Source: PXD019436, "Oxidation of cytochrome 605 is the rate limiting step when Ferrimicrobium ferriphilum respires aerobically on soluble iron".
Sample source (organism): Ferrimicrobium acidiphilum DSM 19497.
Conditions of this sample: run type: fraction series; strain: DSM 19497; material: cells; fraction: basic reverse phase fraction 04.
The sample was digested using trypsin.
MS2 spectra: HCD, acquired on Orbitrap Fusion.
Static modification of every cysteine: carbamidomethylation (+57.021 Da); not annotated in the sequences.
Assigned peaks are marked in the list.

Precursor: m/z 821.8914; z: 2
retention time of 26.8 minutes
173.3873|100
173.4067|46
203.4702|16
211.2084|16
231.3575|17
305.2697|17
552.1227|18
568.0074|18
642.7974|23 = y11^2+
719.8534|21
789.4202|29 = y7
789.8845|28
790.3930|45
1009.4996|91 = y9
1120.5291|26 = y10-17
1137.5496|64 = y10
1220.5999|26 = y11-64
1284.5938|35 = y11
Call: VSTAM(ox)QGYTEELAAR (prob. 90%)
Elemental formula: C68H111N19O26S | Explained intensity: 46% | Bond coverage: 4 of 14 | Protein: DNA recombination protein RmuC (rmuC, A0A0D8FXR2) | Observed mass: 1641.768 Da